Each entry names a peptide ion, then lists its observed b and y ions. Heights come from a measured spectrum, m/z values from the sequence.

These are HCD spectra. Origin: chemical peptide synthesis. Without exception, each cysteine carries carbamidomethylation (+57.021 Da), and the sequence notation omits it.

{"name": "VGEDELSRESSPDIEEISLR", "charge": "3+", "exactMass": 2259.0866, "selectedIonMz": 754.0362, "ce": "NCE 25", "msms": [[536.2877,100,"y9(2+)"],[1081.0164,63,"y19(2+)"],[746.4043,57,"y6"],[1189.5331,46,"b11"],[1071.5681,46,"y9"],[987.9844,34,"y17(2+)"],[617.3617,32,"y5"],[809.4076,29,"y14(2+)"],[865.9496,28,"y15(2+)"],[701.3101,27,"b13(2+)"],[930.4709,24,"y16(2+)"],[1052.5056,19,"y18(2+)"],[579.8037,19,"y10(2+)"],[488.3191,18,"y4"],[157.0972,18,"b2"],[375.2350,18,"y3"],[974.5153,17,"y8"],[859.4883,17,"y7"],[595.2702,13,"b11(2+)"],[286.1397,12,"b3"],[401.1667,12,"b4"],[757.8521,10,"b14(2+)"],[1102.5011,10,"b10"],[175.1190,8,"y1"],[1158.6001,8,"y10"],[508.2382,8,"b9(2+)"],[822.3734,8,"b15(2+)"],[551.7542,7,"b10(2+)"],[1043.4948,7,"b19(2+)"],[730.3254,7,"b7"],[530.2093,6,"b5"]]}

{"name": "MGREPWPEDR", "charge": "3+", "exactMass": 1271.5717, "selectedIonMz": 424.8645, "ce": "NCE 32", "msms": [[516.2413,100,"y4"],[571.2657,34,"b5"],[571.2729,34,"y9(2+)"],[175.1190,28,"y1"],[290.1459,27,"y2"],[258.6243,23,"y4(2+)"],[419.1885,19,"y3"],[474.2129,15,"b4"],[757.3450,7,"b6"],[345.1703,6,"b3"],[286.1365,5,"b5(2+)"],[379.1761,4,"b6(2+)"],[237.6101,3,"b4(2+)"],[702.3206,2,"y5"],[799.3734,2,"y6"],[542.7621,1,"y8(2+)"],[427.7025,1,"b7(2+)"],[189.0692,1,"b2"],[492.2238,1,"b8(2+)"],[928.4159,1,"y7"],[854.3978,1,"b7"],[173.0888,1,"b3(2+)"]]}

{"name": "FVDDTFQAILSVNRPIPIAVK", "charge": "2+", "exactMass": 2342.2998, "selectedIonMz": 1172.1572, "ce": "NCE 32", "msms": [[1306.8206,100,"y12"],[1193.7365,98,"y11"],[1490.9417,56,"y14"],[527.3552,54,"y5"],[1419.9045,50,"y13"],[317.2183,31,"y3"],[1619.0002,30,"y15"],[578.2457,29,"b5"],[147.1128,24,"y1"],[924.4098,23,"b8"],[1106.7045,19,"y10"],[1007.6360,15,"y9"],[725.3141,15,"b6"],[934.0618,15,"y17(2+)"],[247.1441,15,"b2"],[1037.4939,13,"b9"],[1049.5702,12,"b19(2+)"],[246.1812,12,"y2"],[477.1980,12,"b4"],[853.3727,12,"b7"],[1766.0687,11,"y16"],[362.1711,11,"b3"],[1816.9592,10,"b16"]]}

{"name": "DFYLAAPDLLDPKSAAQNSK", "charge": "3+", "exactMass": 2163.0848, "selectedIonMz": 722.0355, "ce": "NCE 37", "msms": [[930.5003,100,"y9"],[263.1026,77,"b2"],[426.1660,37,"b3"],[742.3912,28,"y14(2+)"],[348.1878,26,"y3"],[705.3526,25,"y7"],[1045.5272,16,"y10"],[465.7538,15,"y9(2+)"],[234.1448,13,"y2"],[547.2834,12,"y5"],[777.9097,10,"y15(2+)"],[618.3206,9,"y6"],[147.1128,9,"y1"],[1158.6113,9,"y11"],[636.3513,9,"y12(2+)"],[813.4283,8,"y16(2+)"],[476.2463,8,"y4"],[833.4476,5,"y8"],[539.2500,4,"b4"],[1483.7751,4,"y14"],[693.8648,3,"y13(2+)"],[523.2673,2,"y10(2+)"],[1271.6954,2,"y12"],[1386.7223,2,"y13"],[610.2871,2,"b5"],[579.8093,2,"y11(2+)"],[417.2274,2,"y8(2+)"],[681.3243,1,"b6"],[869.9703,1,"y17(2+)"]]}

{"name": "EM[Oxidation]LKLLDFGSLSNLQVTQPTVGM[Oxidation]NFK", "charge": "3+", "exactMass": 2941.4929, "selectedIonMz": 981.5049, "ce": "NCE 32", "msms": [[909.4499,100,"y8"],[1138.5562,34,"y10"],[612.2810,33,"y5"],[1237.6245,15,"y11"],[711.3494,12,"y6"],[277.0853,12,"b2"],[744.4324,10,"b6"],[1150.5813,10,"b10"],[408.2242,10,"y3"],[789.4158,9,"b14(2+)"],[859.4594,9,"b7"],[812.3971,9,"y7"],[631.3484,8,"b5"],[1365.6831,8,"y12"],[575.7943,8,"b10(2+)"],[390.1693,8,"b3"],[1037.5084,7,"y9"],[1006.5278,6,"b8"],[1156.5833,6,"y21(2+)"],[1464.7402,6,"b13"],[555.2595,5,"y4"],[294.1812,5,"y2"],[675.8523,5,"b12(2+)"],[147.1128,4,"y1"],[1263.6653,4,"b11"],[1350.6974,4,"b12"],[455.2286,3,"y8(2+)"],[683.3452,3,"y12(2+)"],[1063.5492,3,"b9"]]}

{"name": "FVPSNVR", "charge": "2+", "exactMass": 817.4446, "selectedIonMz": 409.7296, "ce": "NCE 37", "msms": [[572.3151,100,"y5"],[475.2623,69,"y4"],[175.1190,21,"y1"],[286.6612,13,"y5(2+)"],[388.2303,13,"y3"],[274.1874,5,"y2"],[247.1441,3,"b2"]]}

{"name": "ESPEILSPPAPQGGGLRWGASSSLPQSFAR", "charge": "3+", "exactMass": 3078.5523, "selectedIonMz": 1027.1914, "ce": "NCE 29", "msms": [[1162.5984,100,"y23(2+)"],[1206.1144,52,"y24(2+)"],[1262.6564,29,"y25(2+)"],[775.3972,22,"y14(2+)"],[1114.0720,12,"y22(2+)"],[1207.6066,11,"y12"],[1030.0270,11,"y20(2+)"],[556.2613,9,"b5"],[669.3454,7,"b6"],[443.1772,7,"b4"],[756.3774,6,"b7"],[1319.1985,4,"y26(2+)"],[314.1347,3,"b3"],[705.3679,2,"y6"],[1065.5457,2,"y21(2+)"],[1021.5201,2,"b10"],[917.4714,1,"y18(2+)"],[175.1190,1,"y1"],[1383.7197,1,"y27(2+)"],[1432.2461,1,"y28(2+)"],[1393.6859,1,"y13"],[888.9606,1,"y17(2+)"],[860.4499,1,"y16(2+)"],[1079.5480,1,"y10"],[981.5007,1,"y19(2+)"]]}

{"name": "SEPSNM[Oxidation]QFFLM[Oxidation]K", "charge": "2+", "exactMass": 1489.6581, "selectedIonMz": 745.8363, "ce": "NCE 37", "msms": [[294.1482,100,"y2"],[407.2323,49,"y3"],[147.1128,44,"y1"],[554.3007,42,"y4"],[217.0819,35,"b2"],[701.3691,29,"y5"],[637.7990,17,"y10(2+)"],[829.4277,11,"y6"],[1177.5381,9,"y9"],[976.4631,7,"y7"],[1090.5060,5,"y8"],[488.7352,3,"y7(2+)"],[1274.5908,2,"y10"]]}

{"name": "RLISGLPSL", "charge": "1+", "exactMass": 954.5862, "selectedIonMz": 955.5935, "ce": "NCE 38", "msms": [[316.1867,100,"y3"],[527.3300,31,"b5"],[824.4988,31,"b8"],[640.4141,22,"b6"],[219.1339,17,"y2"],[383.2765,14,"b3"],[270.1924,13,"b2"],[470.3085,9,"b4"],[429.2708,8,"y4"],[737.4669,8,"b7"]]}

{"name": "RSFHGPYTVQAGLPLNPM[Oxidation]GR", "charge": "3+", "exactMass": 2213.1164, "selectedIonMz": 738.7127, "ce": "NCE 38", "msms": [[800.4083,100,"y7"],[585.2892,97,"b5"],[528.2678,96,"b4"],[423.2063,72,"b7(2+)"],[587.2936,62,"b10(2+)"],[473.7301,54,"b8(2+)"],[293.1483,51,"b5(2+)"],[1045.5214,44,"b9"],[476.2286,32,"y4"],[590.2715,31,"y5"],[341.6746,29,"b6(2+)"],[523.2643,25,"b9(2+)"],[845.4053,25,"b7"],[391.2088,23,"b3"],[175.1190,23,"y1"],[1301.6385,22,"b12"],[400.7078,21,"y7(2+)"],[651.3229,21,"b12(2+)"],[970.5139,19,"y9"],[946.4530,19,"b8"],[703.3556,18,"y6"],[1041.5510,14,"y10"],[622.8122,7,"b11(2+)"],[232.1404,6,"y2"],[264.6375,5,"b4(2+)"]]}

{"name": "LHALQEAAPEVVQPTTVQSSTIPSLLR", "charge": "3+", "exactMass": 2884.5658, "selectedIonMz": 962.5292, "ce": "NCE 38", "msms": [[834.4468,100,"b8"],[585.3719,85,"y5"],[322.1874,51,"b3"],[1499.8428,50,"y14"],[973.5677,44,"y9"],[763.4097,42,"b7"],[1101.6262,42,"y10"],[251.1503,31,"b2"],[692.3726,26,"b6"],[175.1190,26,"y1"],[1060.5422,24,"b10"],[886.5356,24,"y8"],[563.3300,19,"b5"],[435.2714,17,"b4"],[1200.6947,16,"y11"],[799.5036,15,"y7"],[698.4559,14,"y6"],[1159.6106,13,"b11"],[1301.7423,11,"y12"],[288.2030,9,"y2"],[1386.7375,9,"b13"],[1386.7482,9,"y26(2+)"],[1258.6790,9,"b12"],[1402.7900,8,"y13"],[382.2085,6,"b7(2+)"],[1627.9014,4,"y15"],[530.7747,4,"b10(2+)"],[488.3191,4,"y4"],[417.7271,4,"b8(2+)"],[580.3090,4,"b11(2+)"],[401.2871,3,"y3"],[750.4250,2,"y14(2+)"],[931.4996,2,"b9"],[1483.7904,2,"b14"],[293.1896,1,"y5(2+)"]]}

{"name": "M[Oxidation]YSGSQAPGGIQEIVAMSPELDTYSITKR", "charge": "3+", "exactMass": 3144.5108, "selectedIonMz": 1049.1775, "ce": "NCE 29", "msms": [[1203.1227,100,"y22(2+)"],[1322.6951,59,"y11"],[1409.7271,54,"y12"],[741.2872,47,"b7"],[661.8512,43,"y11(2+)"],[1238.6412,33,"y23(2+)"],[705.3672,32,"y12(2+)"],[311.1060,26,"b2"],[1611.8047,26,"y14"],[1540.7676,24,"y13"],[175.1190,23,"y1"],[1418.2133,18,"y27(2+)"],[983.5156,17,"y8"],[1374.6973,16,"y26(2+)"],[398.1380,15,"b3"],[868.4887,13,"y7"],[1710.8730,12,"y15"],[670.2501,12,"b6"]]}